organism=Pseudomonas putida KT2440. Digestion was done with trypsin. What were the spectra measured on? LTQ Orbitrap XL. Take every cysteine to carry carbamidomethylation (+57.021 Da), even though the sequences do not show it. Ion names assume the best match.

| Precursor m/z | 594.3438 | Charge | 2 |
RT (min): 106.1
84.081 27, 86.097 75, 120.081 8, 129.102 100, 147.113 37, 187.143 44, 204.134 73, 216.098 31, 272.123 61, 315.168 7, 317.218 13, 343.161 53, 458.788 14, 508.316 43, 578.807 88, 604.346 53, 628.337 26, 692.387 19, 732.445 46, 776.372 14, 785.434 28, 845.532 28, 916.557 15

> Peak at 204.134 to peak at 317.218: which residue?
The spacing comes out at 113.084. That corresponds to leucine or isoleucine (L/I), residue mass 113.084.

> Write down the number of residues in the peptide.
Residues: 12.

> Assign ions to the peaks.
y1 = 147.11; y2 = 204.13; y3 = 317.22; y6 = 604.35; y7 = 732.45; y8 = 845.53; y9 = 916.56; y9^2 = 458.79; y10^2 = 508.32; b3 = 272.12; b4 = 343.16; y1-H2O = 129.10; a4 = 315.17; immonium K-NH3 = 84.08; immonium L/I = 86.10

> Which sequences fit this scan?
GDVALKGVMLGK
P(correct): 0.99
Alternative assignments: -

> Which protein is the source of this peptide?
Flagellar secretion chaperone FliS (fliS, Q88ES8), residues 49 to 60.